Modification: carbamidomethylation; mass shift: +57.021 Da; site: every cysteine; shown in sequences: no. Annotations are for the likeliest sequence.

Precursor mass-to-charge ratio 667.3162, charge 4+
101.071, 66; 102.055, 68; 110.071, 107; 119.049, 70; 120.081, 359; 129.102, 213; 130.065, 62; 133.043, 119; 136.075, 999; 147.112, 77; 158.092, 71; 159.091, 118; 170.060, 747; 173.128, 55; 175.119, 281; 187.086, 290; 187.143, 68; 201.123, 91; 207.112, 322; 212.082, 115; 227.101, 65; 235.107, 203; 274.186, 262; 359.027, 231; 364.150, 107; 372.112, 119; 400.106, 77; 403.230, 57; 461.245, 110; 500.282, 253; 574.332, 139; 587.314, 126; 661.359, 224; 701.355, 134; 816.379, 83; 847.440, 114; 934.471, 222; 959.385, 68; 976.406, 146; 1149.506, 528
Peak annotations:
Y immonium 136.075
F immonium 120.081
a2 207.112
y1 175.119
y2 274.186
y4 500.282
b2 235.107
y8 976.406
y6 701.355
y5 587.314
C(cam) immonium 133.043
b3 364.150
y7 816.379
y1-NH3 158.092
y8-NH3 959.385
E immonium 102.055
Q immonium 101.071
PE internal 227.101
y3 403.230
Possible sequences:
- YAEYFLRPM[Oxidation]LQYVCDNSPEVR - confident, 99%
Chemical formula: C119H176N30O36S2 | Bonds covered: 10 of 20 | Protein: Importin-5 (IPO5, O00410) | Observed mass: 2665.236 Da | Residues the ladder does not order: Y1-A2, Y4-V13

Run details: The sample was sourced from Homo sapiens. Recorded for this sample: strain: HUVEC (primary human umbilical vein endothelial cells); material: endothelial cells; treatment: interleukin 1-beta; extract: cytoplasmic fraction; method: Q Exactive, data-dependent acquisition, label-free. Proteolysis was carried out with trypsin. Fragmentation was carried out by HCD.